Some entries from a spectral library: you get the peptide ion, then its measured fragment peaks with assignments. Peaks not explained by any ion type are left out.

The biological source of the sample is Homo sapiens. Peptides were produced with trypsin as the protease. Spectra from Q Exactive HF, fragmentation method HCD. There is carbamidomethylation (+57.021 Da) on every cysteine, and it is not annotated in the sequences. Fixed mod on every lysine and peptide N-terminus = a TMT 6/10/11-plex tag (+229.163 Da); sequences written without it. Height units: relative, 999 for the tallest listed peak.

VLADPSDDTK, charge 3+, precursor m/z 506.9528
157.097[81] int(PS-CO),167.081[39] int(PS-H2O),185.056[41] int(SD-H2O),185.092[60] int(PS),
185.127[60] int(LA),187.071[24] int(AD),203.066[25] int(SD),230.170[450] intact tag,
231.061[14] int(DD),282.108[79] int(DPS-H2O),300.118[36] int(DPS),301.243[158] a1,
329.238[326] b1,376.275[292] y1,414.327[37] a2,415.146[22] int(DPSD),
442.322[288] b2,459.312[36] y2-H2O,477.323[332] y2,485.364[24] a3,
513.360[233] b3,574.339[66] y3-H2O,592.350[186] y3,628.386[999] b4,
689.368[29] y4-H2O,707.377[127] y4,776.398[56] y5-H2O,794.409[81] y5
How sure: 0.99